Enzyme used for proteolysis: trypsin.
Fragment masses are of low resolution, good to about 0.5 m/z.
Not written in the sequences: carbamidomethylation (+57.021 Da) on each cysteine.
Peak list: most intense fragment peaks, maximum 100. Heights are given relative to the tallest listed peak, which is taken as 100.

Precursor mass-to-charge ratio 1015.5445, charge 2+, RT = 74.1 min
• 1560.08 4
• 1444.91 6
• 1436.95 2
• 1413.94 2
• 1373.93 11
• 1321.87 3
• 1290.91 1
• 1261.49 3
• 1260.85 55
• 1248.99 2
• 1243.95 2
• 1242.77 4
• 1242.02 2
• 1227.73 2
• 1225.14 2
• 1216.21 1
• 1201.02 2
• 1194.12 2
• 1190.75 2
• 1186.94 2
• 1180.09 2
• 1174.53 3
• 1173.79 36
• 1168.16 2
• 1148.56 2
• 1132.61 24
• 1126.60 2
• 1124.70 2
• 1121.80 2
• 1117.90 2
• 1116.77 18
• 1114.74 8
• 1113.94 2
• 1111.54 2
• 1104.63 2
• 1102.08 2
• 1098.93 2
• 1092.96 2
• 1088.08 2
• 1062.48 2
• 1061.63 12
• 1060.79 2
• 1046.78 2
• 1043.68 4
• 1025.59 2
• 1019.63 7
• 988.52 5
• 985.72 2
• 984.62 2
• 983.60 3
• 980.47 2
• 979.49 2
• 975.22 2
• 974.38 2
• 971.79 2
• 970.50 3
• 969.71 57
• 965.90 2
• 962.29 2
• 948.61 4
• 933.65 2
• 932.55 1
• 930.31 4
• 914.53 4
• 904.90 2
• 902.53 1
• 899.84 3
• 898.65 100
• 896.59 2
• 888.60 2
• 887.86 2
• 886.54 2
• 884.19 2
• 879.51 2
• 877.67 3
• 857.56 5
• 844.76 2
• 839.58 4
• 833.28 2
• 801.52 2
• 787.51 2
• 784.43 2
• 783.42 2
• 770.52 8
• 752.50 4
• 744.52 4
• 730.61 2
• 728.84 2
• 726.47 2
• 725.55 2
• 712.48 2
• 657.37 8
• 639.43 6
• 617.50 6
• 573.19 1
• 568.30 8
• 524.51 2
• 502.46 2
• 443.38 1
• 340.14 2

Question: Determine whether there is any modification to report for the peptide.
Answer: No modification to report.

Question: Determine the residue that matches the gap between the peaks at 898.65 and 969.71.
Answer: The match is alanine (A): gap 71.06, residue mass 71.04.

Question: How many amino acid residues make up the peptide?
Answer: It contains 19 residues.

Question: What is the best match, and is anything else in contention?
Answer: EEVLDAISGFAPALDLTLR
Confidence: 99%

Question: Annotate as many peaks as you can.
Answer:
mz,ion
502.46,y4+
568.30,b5-H2O+
617.50,y5+
639.43,b6-H2O+
657.37,b6+
730.61,y6+
752.50,b7-H2O+
770.52,b7+
801.52,y7+
839.58,b8-H2O+
857.56,b8+
896.59,b9-H2O+
898.65,y8+
899.84,y8+ iso1
914.53,b9+
969.71,y9+
1043.68,b10-H2O+
1061.63,b10+
1062.48,b10+ iso1
1114.74,b11-H2O+
1116.77,y10+
1117.90,y10+ iso1
1132.61,b11+
1173.79,y11+
1242.77,y12-H2O+
1243.95,y12-H2O+ iso1
1260.85,y12+
1373.93,y13+
1444.91,y14+
1560.08,y15+

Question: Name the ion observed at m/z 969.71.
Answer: m/z 969.71, ion y9+, the last 9 residues (APALDLTLR), charge 1+.